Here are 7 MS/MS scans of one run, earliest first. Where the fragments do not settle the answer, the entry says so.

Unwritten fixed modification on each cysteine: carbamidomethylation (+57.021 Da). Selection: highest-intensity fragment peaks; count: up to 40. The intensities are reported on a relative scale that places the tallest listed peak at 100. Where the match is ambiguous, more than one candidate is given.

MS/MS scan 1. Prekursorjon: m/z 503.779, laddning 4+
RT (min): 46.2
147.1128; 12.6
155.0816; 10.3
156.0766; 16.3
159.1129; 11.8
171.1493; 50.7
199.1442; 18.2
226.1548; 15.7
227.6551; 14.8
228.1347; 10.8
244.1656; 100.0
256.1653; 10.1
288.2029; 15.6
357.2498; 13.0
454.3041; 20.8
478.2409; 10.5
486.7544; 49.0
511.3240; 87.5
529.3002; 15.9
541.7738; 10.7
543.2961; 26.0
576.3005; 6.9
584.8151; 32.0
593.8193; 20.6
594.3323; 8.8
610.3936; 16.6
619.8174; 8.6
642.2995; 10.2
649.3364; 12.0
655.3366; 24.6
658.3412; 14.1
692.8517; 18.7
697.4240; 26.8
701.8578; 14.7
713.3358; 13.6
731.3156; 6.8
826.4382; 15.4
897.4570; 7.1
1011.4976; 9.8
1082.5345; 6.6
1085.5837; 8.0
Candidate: KLHINHNN(deam)LTESVGPLPK (long shot, 35%); else KLHIN(deam)HNNLTESVGPLPK (long shot, 35%); else KLHINHN(deam)NLTESVGPLPK (long shot, 25%)
The peaks do not settle the modification site.
Ions assigned, taking the likeliest candidate: y1 147.1128, int GP 155.0816, y2-H2O 226.1548, y4^2 227.6551, int IN 228.1347, y2 244.1656, y5^2 256.1653, y3 357.2498, y4 454.3041, b8-NH3^2 478.2409, b8^2 486.7544, y5 511.3240, b9^2 543.2961, b10-H2O^2 584.8151, b10^2 593.8193, y6 610.3936, b11-H2O^2 649.3364, b11^2 658.3412, b12-H2O^2 692.8517, y7 697.4240, b12^2 701.8578, b9 1085.5837

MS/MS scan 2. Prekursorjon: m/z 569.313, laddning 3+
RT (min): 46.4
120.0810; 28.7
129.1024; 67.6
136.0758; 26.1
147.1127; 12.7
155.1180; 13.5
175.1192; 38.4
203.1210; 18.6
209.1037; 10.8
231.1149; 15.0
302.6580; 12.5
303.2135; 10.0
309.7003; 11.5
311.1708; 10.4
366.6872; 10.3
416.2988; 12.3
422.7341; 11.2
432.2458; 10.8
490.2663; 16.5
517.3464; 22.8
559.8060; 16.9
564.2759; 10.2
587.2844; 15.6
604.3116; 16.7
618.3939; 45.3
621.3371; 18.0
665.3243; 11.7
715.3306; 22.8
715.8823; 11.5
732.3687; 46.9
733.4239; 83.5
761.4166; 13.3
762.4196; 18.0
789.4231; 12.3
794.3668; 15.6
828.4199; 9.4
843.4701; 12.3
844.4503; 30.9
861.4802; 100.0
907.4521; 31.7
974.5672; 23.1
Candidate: KFDVNQLQN(deam)TTIKR (near certain, 99%)
Ions assigned: imm(F) 120.0810, y1 175.1192, b5^2 302.6580, y2 303.2135, y5^2 309.7003, b6^2 366.6872, y3 416.2988, y7-NH3^2 422.7341, b4 490.2663, y4 517.3464, b5-NH3 587.2844, b5 604.3116, y5 618.3939, y12^2 715.8823, b6 732.3687, y6 733.4239, y13^2 789.4231, b7-NH3 828.4199, y7-H2O 843.4701, y7-NH3 844.4503, y7 861.4802, y8 974.5672

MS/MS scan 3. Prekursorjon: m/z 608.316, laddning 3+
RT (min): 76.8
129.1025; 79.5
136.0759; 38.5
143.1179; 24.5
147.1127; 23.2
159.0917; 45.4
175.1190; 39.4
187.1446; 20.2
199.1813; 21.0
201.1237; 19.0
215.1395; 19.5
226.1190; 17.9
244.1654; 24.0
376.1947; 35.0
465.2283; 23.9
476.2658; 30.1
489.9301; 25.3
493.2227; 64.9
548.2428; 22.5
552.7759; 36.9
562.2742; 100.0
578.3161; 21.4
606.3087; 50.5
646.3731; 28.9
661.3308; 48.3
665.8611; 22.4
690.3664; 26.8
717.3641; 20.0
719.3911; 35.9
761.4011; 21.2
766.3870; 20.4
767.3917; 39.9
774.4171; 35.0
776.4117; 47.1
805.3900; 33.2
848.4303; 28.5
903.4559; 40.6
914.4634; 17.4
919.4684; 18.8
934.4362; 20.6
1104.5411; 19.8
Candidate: (pyro)-QMLHIIGLEDKWNSR (near certain, 99%)
Ions assigned: imm(W) 159.0917, y1 175.1190, y3 376.1947, a4 465.2283, y12^3 489.9301, b4 493.2227, y9^2 552.7759, y4 562.2742, a5 578.3161, b5 606.3087, y11^2 665.8611, y5 690.3664, b6 719.3911, b7 776.4117, y6 805.3900, y7 934.4362, y9 1104.5411

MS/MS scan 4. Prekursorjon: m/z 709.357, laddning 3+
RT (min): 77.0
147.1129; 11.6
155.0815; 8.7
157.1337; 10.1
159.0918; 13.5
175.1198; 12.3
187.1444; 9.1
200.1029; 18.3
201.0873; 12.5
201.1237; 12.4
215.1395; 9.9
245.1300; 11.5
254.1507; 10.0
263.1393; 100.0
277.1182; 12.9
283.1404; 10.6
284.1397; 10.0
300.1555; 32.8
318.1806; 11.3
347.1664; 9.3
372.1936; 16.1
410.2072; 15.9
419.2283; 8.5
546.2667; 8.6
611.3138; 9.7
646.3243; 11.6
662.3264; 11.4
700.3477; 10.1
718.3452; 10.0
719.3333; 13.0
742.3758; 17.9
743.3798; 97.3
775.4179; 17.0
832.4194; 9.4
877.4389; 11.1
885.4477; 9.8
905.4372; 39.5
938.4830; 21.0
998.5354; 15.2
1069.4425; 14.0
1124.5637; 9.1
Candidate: ELDREVYPWYN(deam)LTVEAK (very likely, 90%)
Ions assigned: y1 147.1129, imm(W) 159.0918, y2-NH3 201.1237, a2 215.1395, int VEA 300.1555, y10^2 611.3138, b6 742.3758, y7 775.4179, a7 877.4389, b7 905.4372, y8 938.4830, y9 1124.5637

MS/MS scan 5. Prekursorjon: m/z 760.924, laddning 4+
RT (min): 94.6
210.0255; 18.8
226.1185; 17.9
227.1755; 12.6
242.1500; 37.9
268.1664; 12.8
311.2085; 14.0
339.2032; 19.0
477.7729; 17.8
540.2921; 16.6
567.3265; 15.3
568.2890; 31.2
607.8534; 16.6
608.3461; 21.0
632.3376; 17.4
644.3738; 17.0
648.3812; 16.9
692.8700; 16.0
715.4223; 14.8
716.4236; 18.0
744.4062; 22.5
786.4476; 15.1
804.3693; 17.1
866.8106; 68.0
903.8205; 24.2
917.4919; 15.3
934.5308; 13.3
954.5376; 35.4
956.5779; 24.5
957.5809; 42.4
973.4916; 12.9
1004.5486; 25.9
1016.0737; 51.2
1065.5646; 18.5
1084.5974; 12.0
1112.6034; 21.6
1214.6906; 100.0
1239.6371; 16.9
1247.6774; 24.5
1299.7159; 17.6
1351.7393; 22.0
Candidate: TVIQPGIYHPDIQLLHPINLEFLVNR isolated at M+1 (very likely, 90%)
Ions assigned: int PGI 268.1664, int IQP 339.2032, int PGIYH 568.2890, y10^2 607.8534, y5 648.3812, y22^3 866.8106, y8 1004.5486, y17^2 1016.0737, y18^2 1084.5974, y10 1214.6906, y22^2 1299.7159, y11 1351.7393

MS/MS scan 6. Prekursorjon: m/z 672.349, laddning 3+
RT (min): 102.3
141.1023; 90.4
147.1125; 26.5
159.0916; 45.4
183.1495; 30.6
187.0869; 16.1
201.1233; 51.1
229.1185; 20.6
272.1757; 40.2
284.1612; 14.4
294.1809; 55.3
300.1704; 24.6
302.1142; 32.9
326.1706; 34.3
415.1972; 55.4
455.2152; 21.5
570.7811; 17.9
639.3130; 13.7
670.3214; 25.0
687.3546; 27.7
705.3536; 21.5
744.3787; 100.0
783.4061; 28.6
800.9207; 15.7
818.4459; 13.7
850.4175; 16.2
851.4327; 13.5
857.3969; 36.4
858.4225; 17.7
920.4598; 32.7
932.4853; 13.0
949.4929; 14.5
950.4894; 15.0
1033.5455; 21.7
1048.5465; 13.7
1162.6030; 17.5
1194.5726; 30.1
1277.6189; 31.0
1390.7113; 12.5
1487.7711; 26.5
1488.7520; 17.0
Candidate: IWDLPLDELHLNFDFK (near certain, 99%)
Ions assigned: y1 147.1125, imm(W) 159.0916, int DL-CO 201.1233, int DL 229.1185, a2 272.1757, y2 294.1809, b2 300.1704, int WD 302.1142, int DLP 326.1706, b3 415.1972, int PLDE 455.2152, y10^2 639.3130, y5 670.3214, int PLDELH 705.3536, y12^2 744.3787, y6 783.4061, y13^2 800.9207, y14^2 858.4225, y7 920.4598, y8 1033.5455, y9 1162.6030, y10 1277.6189, y11 1390.7113, y12 1487.7711

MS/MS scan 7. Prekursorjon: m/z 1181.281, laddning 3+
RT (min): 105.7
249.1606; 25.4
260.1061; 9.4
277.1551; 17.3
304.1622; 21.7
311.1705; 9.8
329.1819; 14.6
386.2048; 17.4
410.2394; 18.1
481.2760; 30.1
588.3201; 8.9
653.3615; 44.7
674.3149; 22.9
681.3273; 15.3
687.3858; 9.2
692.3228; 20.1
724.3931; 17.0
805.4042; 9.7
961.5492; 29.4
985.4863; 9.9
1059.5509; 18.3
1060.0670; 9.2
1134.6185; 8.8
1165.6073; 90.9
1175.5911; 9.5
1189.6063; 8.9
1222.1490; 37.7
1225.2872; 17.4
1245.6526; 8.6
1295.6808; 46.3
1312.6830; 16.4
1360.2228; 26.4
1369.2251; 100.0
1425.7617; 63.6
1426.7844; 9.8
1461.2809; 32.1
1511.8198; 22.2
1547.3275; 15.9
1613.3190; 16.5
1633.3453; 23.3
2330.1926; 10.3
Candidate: YLGN(deam)ATAIFFLPDEGKLQHLENELTHDIITK (very likely, 90%)
Ions assigned: a2 249.1606, b2 277.1551, b7-H2O 674.3149, b7 692.3228, b8 805.4042, y18^2 1059.5509, y20^2 1165.6073, prec-NH3^3 1175.5911, y21^2 1222.1490, y22^2 1295.6808, y11 1312.6830, y23-H2O^2 1360.2228, y23^2 1369.2251, y12 1425.7617, y25^2 1461.2809, y26^2 1511.8198, y27^2 1547.3275, y29^2 1633.3453, y20 2330.1926

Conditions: The sample was obtained from Homo sapiens. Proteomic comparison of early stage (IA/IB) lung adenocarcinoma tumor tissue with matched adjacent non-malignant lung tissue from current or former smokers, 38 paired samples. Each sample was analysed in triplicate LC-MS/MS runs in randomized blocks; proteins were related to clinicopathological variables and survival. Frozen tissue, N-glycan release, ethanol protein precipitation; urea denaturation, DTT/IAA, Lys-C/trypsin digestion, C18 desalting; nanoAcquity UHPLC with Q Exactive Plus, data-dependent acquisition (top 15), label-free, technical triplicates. Recorded for this sample: material: lung tissue; clinical group: adjacent non-malignant lung tissue; method: nanoLC-MS/MS, Q Exactive Plus, data-dependent, label-free. For digestion, trypsin was used. How were the ions fragmented? By HCD.